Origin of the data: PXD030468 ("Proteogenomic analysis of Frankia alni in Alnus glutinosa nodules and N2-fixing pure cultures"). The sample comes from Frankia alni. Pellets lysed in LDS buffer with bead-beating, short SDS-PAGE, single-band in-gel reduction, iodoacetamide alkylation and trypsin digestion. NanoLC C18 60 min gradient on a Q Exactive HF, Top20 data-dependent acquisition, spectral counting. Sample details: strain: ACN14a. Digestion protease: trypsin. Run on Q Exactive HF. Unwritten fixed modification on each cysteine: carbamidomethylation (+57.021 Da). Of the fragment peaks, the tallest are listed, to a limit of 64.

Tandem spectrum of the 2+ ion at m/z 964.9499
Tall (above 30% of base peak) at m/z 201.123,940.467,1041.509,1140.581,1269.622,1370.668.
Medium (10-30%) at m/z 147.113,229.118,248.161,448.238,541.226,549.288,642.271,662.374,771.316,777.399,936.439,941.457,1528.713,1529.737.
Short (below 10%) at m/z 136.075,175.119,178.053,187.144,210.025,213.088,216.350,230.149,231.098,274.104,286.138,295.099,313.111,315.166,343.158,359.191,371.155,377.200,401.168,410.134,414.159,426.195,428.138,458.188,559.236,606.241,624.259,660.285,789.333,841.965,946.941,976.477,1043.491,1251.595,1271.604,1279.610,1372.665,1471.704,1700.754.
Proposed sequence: DLGDGTTEVTYDLTAETK
Match probability: 0.99
Molecular formula: C81H129N19O35 | Bonds covered: 16 of 17 | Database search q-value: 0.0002 | Precursor neutral mass: 1927.885 Da | Order not shown by the fragments: D1-L2
Fragment assignments:
  147.113 y1
  248.161 y2
  377.200 y3
  448.238 y4
  549.288 y5
  662.374 y6
  777.399 y7
  940.467 y8
  1041.509 y9
  1140.581 y10
  1269.622 y11
  1370.668 y12
  1471.704 y13
  229.118 b2
  286.138 b3
  401.168 b4
  458.188 b5
  559.236 b6
  660.285 b7
  789.333 b8
  230.149 y2-H2O
  359.191 y3-H2O
  1251.595 y11-H2O
  541.226 b6-H2O
  642.271 b7-H2O
  771.316 b8-H2O
  201.123 a2
  213.088 internal TE-H2O
  231.098 internal TE
  274.104 internal DGT
  136.075 imm. Y